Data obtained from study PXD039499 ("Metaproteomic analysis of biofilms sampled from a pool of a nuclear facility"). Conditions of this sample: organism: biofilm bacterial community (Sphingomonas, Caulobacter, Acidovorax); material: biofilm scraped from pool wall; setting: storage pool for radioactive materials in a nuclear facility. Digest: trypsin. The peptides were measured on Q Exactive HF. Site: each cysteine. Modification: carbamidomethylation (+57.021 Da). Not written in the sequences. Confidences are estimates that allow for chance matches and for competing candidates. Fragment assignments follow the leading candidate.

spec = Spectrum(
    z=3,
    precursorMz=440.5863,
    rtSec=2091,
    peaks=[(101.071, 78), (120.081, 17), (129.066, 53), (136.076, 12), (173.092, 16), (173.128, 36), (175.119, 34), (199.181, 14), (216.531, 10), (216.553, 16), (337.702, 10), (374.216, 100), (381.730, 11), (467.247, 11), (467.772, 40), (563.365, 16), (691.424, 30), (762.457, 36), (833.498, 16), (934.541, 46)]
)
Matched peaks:
m/z 175.119: y1
m/z 563.365: y4
m/z 691.424: y5
m/z 762.457: y6
m/z 381.730: y6²⁺
m/z 833.498: y7
m/z 934.541: y8
m/z 467.772: y8²⁺
m/z 129.066: b2
m/z 337.702: y5-NH3²⁺
m/z 101.071: a2
m/z 173.092: TA internal
m/z 120.081: imm(F)
Putative peptide: GAGSITAAQFLKR
Match confidence: 99%
Modified residues: none | Formula: C58H98N18O17 | Explained intensity: 67% | Bonds covered: 7 of 12 | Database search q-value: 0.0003 | Order taken from the database: G1-A2, G3-I5, F10-K12